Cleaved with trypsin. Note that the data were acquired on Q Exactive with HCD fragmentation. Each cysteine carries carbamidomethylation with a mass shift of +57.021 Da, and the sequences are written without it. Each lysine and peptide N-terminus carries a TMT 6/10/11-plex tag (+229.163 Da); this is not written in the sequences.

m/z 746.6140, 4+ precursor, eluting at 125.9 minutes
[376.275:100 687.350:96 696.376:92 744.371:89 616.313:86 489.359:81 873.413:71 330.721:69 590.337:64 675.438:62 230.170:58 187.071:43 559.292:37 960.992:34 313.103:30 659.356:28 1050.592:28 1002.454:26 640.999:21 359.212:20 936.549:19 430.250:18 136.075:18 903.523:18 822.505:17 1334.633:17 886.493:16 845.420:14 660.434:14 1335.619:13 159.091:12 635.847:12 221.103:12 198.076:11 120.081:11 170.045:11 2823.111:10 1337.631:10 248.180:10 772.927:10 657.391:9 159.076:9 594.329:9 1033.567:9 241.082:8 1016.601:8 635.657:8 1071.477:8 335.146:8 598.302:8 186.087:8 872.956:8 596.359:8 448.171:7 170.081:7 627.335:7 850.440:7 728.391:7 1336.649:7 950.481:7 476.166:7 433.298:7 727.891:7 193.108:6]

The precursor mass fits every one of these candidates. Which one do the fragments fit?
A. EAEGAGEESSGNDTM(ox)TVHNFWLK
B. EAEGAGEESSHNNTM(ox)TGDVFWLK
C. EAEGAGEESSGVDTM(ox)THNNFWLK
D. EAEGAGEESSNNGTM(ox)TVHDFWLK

Result: C, EAEGAGEESSGVDTM(ox)THNNFWLK. Matched b and y ions by option: 13 for A, 12 for B, 15 for C and 12 for D.

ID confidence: 0.90
Peak annotations:
ion	m/z
y1 +K	376.275
y2 +L	489.359
y3 +W	675.438
y4 +F	822.505
y5 +N	936.549
y6 +N	1050.592
y7²⁺ +H	594.329
b1 +E	359.212
b2 +A	430.250
b3 +E	559.292
b4 +G	616.313
b5 +A	687.350
b6 +G	744.371
b7 +E	873.413
b8 +E	1002.454
y6-NH3	1033.567
y8-H2O²⁺	635.847
b4-H2O	598.302
b9-H2O	1071.477
a5	659.356
a7	845.420
EG-CO internal	159.076
GAG internal	186.087
EG internal	187.071
immonium F	120.081
immonium W	159.091
intact tag	230.170